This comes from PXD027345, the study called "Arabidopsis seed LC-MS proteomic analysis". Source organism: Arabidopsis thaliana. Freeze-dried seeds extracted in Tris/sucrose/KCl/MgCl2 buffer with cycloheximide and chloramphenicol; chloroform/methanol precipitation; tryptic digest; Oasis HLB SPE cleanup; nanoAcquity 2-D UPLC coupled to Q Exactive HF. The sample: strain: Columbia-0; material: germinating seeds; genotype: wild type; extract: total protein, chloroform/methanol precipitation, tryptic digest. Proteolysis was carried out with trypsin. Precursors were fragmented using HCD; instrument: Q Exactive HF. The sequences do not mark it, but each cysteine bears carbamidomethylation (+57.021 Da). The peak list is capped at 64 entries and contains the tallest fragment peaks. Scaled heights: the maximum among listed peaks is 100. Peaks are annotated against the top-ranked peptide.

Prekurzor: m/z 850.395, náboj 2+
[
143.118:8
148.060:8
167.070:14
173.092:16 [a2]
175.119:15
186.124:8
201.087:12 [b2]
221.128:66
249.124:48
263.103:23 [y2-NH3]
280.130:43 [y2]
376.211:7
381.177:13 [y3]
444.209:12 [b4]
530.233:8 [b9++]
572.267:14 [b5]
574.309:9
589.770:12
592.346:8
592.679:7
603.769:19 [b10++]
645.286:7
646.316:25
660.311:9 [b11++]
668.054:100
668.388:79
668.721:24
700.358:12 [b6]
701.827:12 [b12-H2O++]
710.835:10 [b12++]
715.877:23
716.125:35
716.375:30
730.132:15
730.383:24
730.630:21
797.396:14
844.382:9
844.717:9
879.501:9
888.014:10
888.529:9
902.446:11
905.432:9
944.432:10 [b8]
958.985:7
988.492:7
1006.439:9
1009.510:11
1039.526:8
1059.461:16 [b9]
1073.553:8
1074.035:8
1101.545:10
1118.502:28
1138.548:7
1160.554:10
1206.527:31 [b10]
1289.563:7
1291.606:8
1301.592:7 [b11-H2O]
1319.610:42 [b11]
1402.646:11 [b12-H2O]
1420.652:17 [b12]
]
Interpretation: AEKDQKEDDFITFN
Assignment confidence: 0.99
Formula: C74H110N18O28
Calculated monoisotopic mass: 1698.7737 Da
Explained intensity: 30%
Bonds covered: 9 of 13
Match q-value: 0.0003
Observed mass: 1698.775 Da
Order not fixed by the main ion series: A1-E2, K3-D4, E7-D8, F13-N14